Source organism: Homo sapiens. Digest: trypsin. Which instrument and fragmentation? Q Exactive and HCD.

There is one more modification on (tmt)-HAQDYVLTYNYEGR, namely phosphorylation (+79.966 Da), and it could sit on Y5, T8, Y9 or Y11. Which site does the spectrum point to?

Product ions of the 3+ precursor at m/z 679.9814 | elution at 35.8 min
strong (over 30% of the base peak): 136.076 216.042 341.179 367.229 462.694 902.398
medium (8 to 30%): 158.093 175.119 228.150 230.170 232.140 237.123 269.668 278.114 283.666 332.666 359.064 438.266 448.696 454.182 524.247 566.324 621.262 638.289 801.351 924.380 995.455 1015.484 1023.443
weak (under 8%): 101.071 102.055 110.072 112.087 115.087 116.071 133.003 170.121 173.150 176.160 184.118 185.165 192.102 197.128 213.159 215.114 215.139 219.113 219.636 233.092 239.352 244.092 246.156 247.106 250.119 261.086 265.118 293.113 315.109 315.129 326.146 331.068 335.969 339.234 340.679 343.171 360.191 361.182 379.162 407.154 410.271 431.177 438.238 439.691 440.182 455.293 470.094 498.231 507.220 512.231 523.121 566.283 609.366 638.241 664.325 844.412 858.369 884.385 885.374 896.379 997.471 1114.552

Checked against b5(2+) at 462.694, y7 at 902.398 and y8 at 1015.484: Y5 fits, no fit for T8. For b5(2+) at 462.694, y6 at 801.351 and y7 at 902.398, Y5 gives a match and placement on Y9 gives none. The site that agrees with b5(2+) at 462.694, y6 at 801.351 and y7 at 902.398 is Y5 and not Y11. Result: site Y5, (tmt)-HAQDY(ph)VLTYNYEGR.

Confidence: 99%
Marked peaks:
y1: 175.119
y2: 232.140
y3: 361.182
y4: 524.247
y5: 638.289
y6: 801.351
y7: 902.398
y8: 1015.484
y9: 1114.552
b1: 367.229
b1(2+): 184.118
b2: 438.266
b2(2+): 219.636
b3: 566.324
b3(2+): 283.666
b4(2+): 341.179
b5: 924.380
b5(2+): 462.694
b6: 1023.443
b6(2+): 512.231
y1-NH3: 158.093
y2-NH3: 215.114
y3-H2O: 343.171
y4-NH3: 507.220
y5-NH3: 621.262
y7-H2O: 884.385
y7-NH3: 885.374
y8-H2O: 997.471
b4-NH3: 664.325
b4-NH3(2+): 332.666
b5-NH3(2+): 454.182
a1: 339.234
a2: 410.271
a6: 995.455
internal VL-CO: 185.165
internal LT-H2O: 197.128
internal VL: 213.159
internal LT: 215.139
internal TY-CO: 237.123
internal QD: 244.092
internal TY-H2O: 247.106
internal YN-CO: 250.119
internal TY: 265.118
internal YN: 278.114
internal YE: 293.113
internal AQD: 315.129
internal DY(ph)-CO: 331.068
internal DY(ph): 359.064
internal TYN: 379.162
internal NYE: 407.154
Imm-Q: 101.071
Imm-E: 102.055
Imm-H: 110.072
Imm-R-NH3: 112.087
Imm-Y: 136.076
Imm-Y(ph): 216.042
tag ion: 230.170